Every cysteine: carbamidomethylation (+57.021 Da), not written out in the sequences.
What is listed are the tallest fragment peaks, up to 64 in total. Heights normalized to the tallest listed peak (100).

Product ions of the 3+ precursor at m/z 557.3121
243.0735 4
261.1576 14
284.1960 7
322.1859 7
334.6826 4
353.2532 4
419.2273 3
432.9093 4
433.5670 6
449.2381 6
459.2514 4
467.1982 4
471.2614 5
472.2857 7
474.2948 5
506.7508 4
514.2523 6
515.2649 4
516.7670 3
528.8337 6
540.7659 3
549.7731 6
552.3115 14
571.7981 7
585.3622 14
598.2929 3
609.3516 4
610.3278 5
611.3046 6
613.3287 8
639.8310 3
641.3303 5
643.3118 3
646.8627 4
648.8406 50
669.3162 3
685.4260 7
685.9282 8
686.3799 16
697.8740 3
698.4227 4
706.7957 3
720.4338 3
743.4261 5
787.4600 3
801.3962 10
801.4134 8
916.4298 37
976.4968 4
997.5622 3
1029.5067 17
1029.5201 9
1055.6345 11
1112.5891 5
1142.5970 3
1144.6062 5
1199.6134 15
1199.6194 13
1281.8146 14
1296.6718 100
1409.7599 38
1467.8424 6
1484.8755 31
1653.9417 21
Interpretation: FLLPGIIDDQVHFR
Probability: 99%
Other contenders: none found
Formula: C79H120N20O20
Monoisotopic mass: 1668.8988 Da
Explained intensity: 53%
Cleavages seen: 11 of 13
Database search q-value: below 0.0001
Precursor neutral mass: 1668.914 Da
Fragment assignments:
243.0735 4 ?
261.1576 14 b2
284.1960 7 GII internal
322.1859 7 y2
334.6826 4 ?
353.2532 4 ?
419.2273 3 ?
432.9093 4 ?
433.5670 6 ?
449.2381 6 ?
459.2514 4 y3
467.1982 4 ?
471.2614 5 ?
472.2857 7 ?
474.2948 5 ?
506.7508 4 y8-NH3++
514.2523 6 ?
515.2649 4 y8++
516.7670 3 ?
528.8337 6 ?
540.7659 3 ?
549.7731 6 ?
552.3115 14 ?
571.7981 7 y9++
585.3622 14 ?
598.2929 3 ?
609.3516 4 ?
610.3278 5 ?
611.3046 6 PGIIDD internal
613.3287 8 ?
639.8310 3 y11-H2O++
641.3303 5 ?
643.3118 3 ?
646.8627 4 ?
648.8406 50 y11++
669.3162 3 ?
685.4260 7 ?
685.9282 8 ?
686.3799 16 y5
697.8740 3 ?
698.4227 4 ?
706.7957 3 ?
720.4338 3 ?
743.4261 5 ?
787.4600 3 ?
801.3962 10 y6
801.4134 8 ?
916.4298 37 y7
976.4968 4 ?
997.5622 3 ?
1029.5067 17 y8
1029.5201 9 ?
1055.6345 11 ?
1112.5891 5 b10
1142.5970 3 y9
1144.6062 5 ?
1199.6134 15 ?
1199.6194 13 y10
1281.8146 14 ?
1296.6718 100 y11
1409.7599 38 y12
1467.8424 6 ?
1484.8755 31 ?
1653.9417 21 ?

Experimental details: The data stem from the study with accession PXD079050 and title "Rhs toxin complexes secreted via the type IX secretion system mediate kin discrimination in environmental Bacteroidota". Source organism: Chryseobacterium nematophagum. Protease for the digest: trypsin. Instrument = timsTOF HT.